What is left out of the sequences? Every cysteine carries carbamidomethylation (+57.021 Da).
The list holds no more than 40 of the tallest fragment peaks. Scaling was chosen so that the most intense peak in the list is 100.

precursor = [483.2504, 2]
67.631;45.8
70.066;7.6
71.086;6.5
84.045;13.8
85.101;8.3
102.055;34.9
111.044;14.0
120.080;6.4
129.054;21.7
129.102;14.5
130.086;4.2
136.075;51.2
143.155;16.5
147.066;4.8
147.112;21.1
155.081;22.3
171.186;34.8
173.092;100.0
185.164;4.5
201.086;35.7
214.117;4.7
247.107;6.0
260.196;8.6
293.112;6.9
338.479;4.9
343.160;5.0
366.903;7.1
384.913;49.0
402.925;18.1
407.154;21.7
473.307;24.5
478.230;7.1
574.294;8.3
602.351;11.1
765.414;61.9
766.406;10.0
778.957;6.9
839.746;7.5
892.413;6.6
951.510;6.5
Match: AEYENVLK
How sure: 98%
Elemental formula: C43H68N10O15
Precursor error: -0.3 ppm
Bond coverage: 5 of 7
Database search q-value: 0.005
Explained peaks: 84.05 Imm-E-H2O | 102.06 Imm-E | 129.10 y1-H2O | 130.09 y1-NH3 | 136.08 Imm-Y | 147.11 y1 | 173.09 a2 | 201.09 b2 | 214.12 int. NV | 260.20 y2 | 293.11 int. EY | 343.16 int. ENV | 407.15 int. YEN | 473.31 y4 | 602.35 y5 | 765.41 y6

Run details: The sample derives from Paramecium tetraurelia. Cleaved with trypsin. The instrument used was timsTOF Pro 2.